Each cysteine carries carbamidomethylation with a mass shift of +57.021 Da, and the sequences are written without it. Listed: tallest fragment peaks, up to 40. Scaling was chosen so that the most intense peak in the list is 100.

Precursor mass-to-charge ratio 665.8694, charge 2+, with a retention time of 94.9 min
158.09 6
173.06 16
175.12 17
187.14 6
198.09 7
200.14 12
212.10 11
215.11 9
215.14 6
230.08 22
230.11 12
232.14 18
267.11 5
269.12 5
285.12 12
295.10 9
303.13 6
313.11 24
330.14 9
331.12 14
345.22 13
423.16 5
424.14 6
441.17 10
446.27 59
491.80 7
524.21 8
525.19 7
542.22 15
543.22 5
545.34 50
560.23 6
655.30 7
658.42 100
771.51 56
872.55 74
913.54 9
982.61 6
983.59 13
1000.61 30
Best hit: DGGTQTILVTLGR [99%]
Mods: none
Precursor mass error: -0.7 ppm
Backbone bonds with an ion: 11 of 12
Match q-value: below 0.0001
Protein: Probable periplasmic serine endoprotease DegP-like (SPO1333, Q5LTS9)
Observed mass: 1329.724 Da
Order not shown by the fragments: D1-G2
Marked peaks: y1-17 at 158.09, b2 at 173.06, y1 at 175.12, int. TI-28 at 187.14, int. TQ-18 at 212.10, y2-17 at 215.11, int. TI at 215.14, b3 at 230.08, int. TQ at 230.11, y2 at 232.14, a4 at 303.13, b4-18 at 313.11, b4 at 331.12, y3 at 345.22, b5-18 at 441.17, y4 at 446.27, y9-18^2 at 491.80, b6-18 at 542.22, y5 at 545.34, b6 at 560.23, b7-18 at 655.30, y6 at 658.42, y7 at 771.51, y8 at 872.55, y9-18 at 982.61, y9-17 at 983.59, y9 at 1000.61

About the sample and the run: Species in the dataset: Alteromonas macleodii and Ruegeria pomeroyi DSS-3. Conditions of this sample: strain: DSS-3; material: cells; medium: acetate. Enzyme used for proteolysis: trypsin. Spectrometer: Orbitrap Fusion.